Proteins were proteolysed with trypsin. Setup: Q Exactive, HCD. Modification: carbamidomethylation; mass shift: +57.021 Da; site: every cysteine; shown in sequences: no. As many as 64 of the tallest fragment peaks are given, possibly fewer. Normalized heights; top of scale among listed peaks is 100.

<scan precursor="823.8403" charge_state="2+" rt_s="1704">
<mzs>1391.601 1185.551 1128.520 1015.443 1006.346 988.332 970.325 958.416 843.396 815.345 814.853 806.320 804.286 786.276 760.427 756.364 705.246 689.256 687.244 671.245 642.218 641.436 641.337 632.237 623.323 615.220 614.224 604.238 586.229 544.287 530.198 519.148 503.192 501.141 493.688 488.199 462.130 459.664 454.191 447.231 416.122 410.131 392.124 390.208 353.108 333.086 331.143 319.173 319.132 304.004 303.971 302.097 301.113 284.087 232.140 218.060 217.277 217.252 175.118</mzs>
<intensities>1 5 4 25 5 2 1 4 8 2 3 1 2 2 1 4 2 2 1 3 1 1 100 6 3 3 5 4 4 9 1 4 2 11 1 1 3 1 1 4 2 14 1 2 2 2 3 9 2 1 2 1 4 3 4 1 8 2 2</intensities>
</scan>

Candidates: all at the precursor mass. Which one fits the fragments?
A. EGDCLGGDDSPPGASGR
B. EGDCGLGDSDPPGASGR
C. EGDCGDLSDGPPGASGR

(B)
The number of matched b and y ions is 17 for A, 20 for B and 13 for C.

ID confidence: 0.99
Peaks accounted for:
| m/z | ion |
|---|---|
| 175.118 | y1+ +R |
| 232.140 | y2+ +G |
| 319.173 | y3+ +S |
| 390.208 | y4+ +A |
| 447.231 | y5+ +G |
| 544.287 | y6+ +P |
| 641.337 | y7+ +P |
| 756.364 | y8+ +D |
| 843.396 | y9+ +S |
| 958.416 | y10+ +D |
| 1015.443 | y11+ +G |
| 1128.520 | y12+ +L |
| 1185.551 | y13+ +G |
| 302.097 | b3+ +EGD |
| 462.130 | b4+ +C |
| 519.148 | b5+ +G |
| 632.237 | b6+ +L |
| 689.256 | b7+ +G |
| 804.286 | b8+ +D |
| 1006.346 | b10+ +SD |
| 623.323 | y7-H2O+ |
| 284.087 | b3-H2O+ |
| 501.141 | b5-H2O+ |
| 614.224 | b6-H2O+ |
| 671.245 | b7-H2O+ |
| 786.276 | b8-H2O+ |
| 988.332 | b10-H2O+ |
| 604.238 | a6+ |
| 218.060 | CG internal |
| 331.143 | CGL internal |
| 333.086 | GDC internal |